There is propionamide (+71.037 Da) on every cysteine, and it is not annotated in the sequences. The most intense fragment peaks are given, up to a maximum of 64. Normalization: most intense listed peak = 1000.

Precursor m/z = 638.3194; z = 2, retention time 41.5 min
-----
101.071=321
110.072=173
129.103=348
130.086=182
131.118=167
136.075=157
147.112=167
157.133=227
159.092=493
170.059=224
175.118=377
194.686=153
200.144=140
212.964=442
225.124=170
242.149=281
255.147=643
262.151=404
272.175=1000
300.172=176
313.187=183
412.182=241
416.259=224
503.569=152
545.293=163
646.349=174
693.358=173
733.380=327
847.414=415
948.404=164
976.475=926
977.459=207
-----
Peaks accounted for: 175.118 (y1 +R) | 416.259 (y3 +IQ) | 646.349 (y5 +TE) | 733.380 (y6 +S) | 847.414 (y7 +N) | 976.475 (y8 +E) | 300.172 (b2 +WL) | 272.175 (a2) | 242.149 (int(IQ)) | 101.071 (Imm-Q) | 159.092 (Imm-W)
Top hit: WLENSTEIQR (high, 99%)
Chemical formula: C55H86N16O19
Precursor mass error: -1.0 ppm
Share of listed intensity explained: 49%
From protein: Aspartoacylase (ASPA, P46446)
Organism: Bos taurus
Measured neutral mass: 1274.624 Da
Specificity: one end was not made by the enzyme
Order not shown by the fragments: W1-L2, T6-E7, I8-Q9

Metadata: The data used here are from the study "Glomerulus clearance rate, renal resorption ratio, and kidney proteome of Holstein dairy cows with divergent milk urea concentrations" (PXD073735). Biological source: Bos taurus. Sample conditions: strain: German Holstein; material: kidney cortex and medulla; medium: total mixed ration, 15% crude protein. The digestion used trypsin. Spectra were acquired on Q Exactive HF.